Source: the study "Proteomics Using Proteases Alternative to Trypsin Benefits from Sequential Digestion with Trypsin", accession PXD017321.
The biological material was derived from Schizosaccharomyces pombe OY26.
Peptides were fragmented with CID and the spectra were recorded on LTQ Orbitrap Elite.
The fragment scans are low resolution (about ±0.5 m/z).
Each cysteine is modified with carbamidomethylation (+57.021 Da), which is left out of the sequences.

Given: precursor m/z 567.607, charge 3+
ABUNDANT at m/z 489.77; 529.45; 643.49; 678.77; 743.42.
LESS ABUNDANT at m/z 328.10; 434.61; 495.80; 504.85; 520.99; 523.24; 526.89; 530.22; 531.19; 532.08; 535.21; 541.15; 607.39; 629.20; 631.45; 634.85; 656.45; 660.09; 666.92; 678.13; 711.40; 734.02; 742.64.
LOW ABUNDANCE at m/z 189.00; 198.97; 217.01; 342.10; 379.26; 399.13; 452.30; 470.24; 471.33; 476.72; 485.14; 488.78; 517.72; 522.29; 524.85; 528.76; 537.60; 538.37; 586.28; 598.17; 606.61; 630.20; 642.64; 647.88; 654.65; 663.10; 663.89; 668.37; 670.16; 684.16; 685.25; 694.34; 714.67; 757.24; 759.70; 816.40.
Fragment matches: 342.10 = y2, 629.20 = y5, 757.24 = y6, 607.39 = y10(2+), 678.77 = y12(2+), 495.80 = y13(3+), 529.45 = y14(3+), 217.01 = b2, 816.40 = b8, 586.28 = b11(2+), 734.02 = y13-18(2+), 328.10 = b3-18, 470.24 = b5-18, 541.15 = b6-18, 189.00 = a2, 630.20 = y5 iso1
What it could be:
1. DTEAAAKEQKVGMWH	very high
Modified residues: none | Bonds covered: 9 of 14 | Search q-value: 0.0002 | Source protein: Staphylococcal nuclease domain-containing protein 1 (snd1, Q9Y7U7) | Protein positions: 611-625